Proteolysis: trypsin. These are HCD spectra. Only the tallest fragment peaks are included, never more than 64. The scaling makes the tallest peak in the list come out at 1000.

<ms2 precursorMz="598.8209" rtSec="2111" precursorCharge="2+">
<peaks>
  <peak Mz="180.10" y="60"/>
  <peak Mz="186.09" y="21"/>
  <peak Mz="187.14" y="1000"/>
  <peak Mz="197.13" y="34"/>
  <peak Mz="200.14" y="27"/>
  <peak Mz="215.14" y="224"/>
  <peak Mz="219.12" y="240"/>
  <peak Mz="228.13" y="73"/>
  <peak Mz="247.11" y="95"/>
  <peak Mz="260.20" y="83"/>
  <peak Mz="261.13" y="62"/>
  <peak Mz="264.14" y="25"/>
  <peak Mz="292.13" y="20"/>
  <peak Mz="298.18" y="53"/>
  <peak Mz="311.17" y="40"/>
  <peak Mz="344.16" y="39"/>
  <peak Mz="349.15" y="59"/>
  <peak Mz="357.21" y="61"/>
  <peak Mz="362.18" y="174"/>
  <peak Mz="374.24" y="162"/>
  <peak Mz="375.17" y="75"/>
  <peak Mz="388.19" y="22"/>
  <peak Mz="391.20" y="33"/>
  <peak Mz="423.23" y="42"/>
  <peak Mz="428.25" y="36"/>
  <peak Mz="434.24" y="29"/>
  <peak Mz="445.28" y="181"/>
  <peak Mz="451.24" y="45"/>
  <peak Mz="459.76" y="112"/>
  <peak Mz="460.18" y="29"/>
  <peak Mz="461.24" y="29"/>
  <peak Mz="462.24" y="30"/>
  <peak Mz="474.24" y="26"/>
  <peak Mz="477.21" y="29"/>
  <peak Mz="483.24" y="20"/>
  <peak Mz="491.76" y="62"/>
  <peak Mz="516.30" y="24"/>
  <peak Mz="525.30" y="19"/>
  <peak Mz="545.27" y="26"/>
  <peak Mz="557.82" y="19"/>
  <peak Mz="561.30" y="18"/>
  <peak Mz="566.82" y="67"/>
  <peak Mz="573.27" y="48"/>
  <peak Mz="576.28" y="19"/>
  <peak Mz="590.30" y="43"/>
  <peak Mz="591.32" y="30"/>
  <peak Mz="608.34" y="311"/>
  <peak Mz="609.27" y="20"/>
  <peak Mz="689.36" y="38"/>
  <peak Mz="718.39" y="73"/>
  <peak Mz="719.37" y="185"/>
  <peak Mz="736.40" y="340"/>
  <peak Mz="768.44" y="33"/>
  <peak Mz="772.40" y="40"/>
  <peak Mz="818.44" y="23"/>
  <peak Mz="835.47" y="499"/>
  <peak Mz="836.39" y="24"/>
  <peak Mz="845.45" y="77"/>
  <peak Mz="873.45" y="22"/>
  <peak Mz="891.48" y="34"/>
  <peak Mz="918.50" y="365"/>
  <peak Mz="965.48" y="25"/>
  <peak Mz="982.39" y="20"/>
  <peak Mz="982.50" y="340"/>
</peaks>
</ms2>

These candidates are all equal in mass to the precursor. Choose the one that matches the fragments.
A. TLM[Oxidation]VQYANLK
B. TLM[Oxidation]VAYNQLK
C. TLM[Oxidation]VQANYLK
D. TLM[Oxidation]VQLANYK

A fits best. Matches (b and y ions) = 11 for A, 8 for B, 9 for C and 8 for D.

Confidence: 99%
Ion assignments: 186.09 [internal-AN], 187.14 [a2], 197.13 [b2-H2O], 200.14 [internal-VQ-CO], 215.14 [b2], 219.12 [internal-M[Oxidation]V-CO], 228.13 [internal-VQ], 247.11 [internal-M[Oxidation]V], 260.20 [y2], 261.13 [internal-LM[Oxidation]], 264.14 [internal-QY-CO], 292.13 [internal-QY], 298.18 [b3-CH4SO], 344.16 [b3-H2O], 349.15 [internal-YAN], 357.21 [y3-NH3], 362.18 [b3], 374.24 [y3], 375.17 [internal-M[Oxidation]VQ], 391.20 [internal-VQY], 428.25 [y4-NH3], 445.28 [y4], 459.76 [y8-CH4SO^2], 461.24 [b4], 462.24 [internal-VQYA], 477.21 [internal-QYAN], 483.24 [y8-NH3^2], 491.76 [y8^2], 525.30 [b5-CH4SO], 566.82 [parent-CH4SO^2], 591.32 [y5-NH3], 608.34 [y5], 719.37 [y6-NH3], 736.40 [y6], 818.44 [y7-NH3], 835.47 [y7], 873.45 [b8-CH4SO], 918.50 [y8-CH4SO], 965.48 [y8-NH3], 982.50 [y8]